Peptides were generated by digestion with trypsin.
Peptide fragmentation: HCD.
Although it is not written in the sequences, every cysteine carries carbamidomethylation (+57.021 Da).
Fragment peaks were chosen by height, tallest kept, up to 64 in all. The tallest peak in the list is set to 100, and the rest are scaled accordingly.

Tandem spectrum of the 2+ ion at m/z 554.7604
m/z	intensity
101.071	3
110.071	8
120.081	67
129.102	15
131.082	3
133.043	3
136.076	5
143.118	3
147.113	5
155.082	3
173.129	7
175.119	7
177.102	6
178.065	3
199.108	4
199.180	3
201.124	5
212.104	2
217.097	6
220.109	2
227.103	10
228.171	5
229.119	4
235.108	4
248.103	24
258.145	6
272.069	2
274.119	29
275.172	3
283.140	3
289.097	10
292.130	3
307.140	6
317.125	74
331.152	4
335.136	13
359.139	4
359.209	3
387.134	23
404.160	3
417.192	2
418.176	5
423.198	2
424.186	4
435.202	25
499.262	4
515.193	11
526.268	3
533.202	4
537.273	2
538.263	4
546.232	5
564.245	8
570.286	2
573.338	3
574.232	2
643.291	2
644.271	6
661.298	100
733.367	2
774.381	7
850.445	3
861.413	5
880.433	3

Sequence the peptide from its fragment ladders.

Precursor neutral mass is 1107.506 Da (m/z 554.7604, charge state 2+).

With water plus a proton (19.018) as the starting point, the y ladder from the C-terminus reads:
y1 147.113: +128.095 = K
y2 275.172: +128.059 = Q
y3 435.202: +160.030 = C(+57.02)
y4 564.245: +129.043 = E
y5 661.298: +97.053 = P
y6 774.381: +113.083 = L/I
y7 861.413: +87.032 = S
Subtracting the last y ion from MH+: 247.10 = unidentified residues

b series read N-terminus first; origin at a proton (1.007):
b 248.103: +247.096 = unidentified residues
b 335.136: +87.033 = S

Together the steps give <gap 247.096>SLPECQK, with each open stretch written as its mass. Mass does not tell L from I, so L stands for either.

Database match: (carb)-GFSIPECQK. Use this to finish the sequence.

(carb)-GF accounts for the 247.096 gap (calc. 247.096).
Calculated mass 1107.502 Da; observed 1107.506 Da.

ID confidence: high, 99%
Fragment matches: [(147.113, "y1"), (275.172, "y2"), (435.202, "y3"), (564.245, "y4"), (661.298, "y5"), (331.152, "y5^2"), (774.381, "y6"), (861.413, "y7"), (248.103, "b2"), (335.136, "b3"), (129.102, "y1-H2O"), (258.145, "y2-NH3"), (417.192, "y3-H2O"), (418.176, "y3-NH3"), (546.232, "y4-H2O"), (643.291, "y5-H2O"), (644.271, "y5-NH3"), (317.125, "b3-H2O"), (220.109, "a2"), (307.140, "a3"), (173.129, "internal SI-CO"), (199.108, "internal PE-CO"), (201.124, "internal SI"), (217.097, "internal FS-H2O"), (227.103, "internal PE"), (235.108, "internal FS"), (289.097, "internal CQ"), (387.134, "internal PEC"), (515.193, "internal PECQ"), (101.071, "imm(Q)"), (120.081, "imm(F)"), (133.043, "imm(C(cam))")]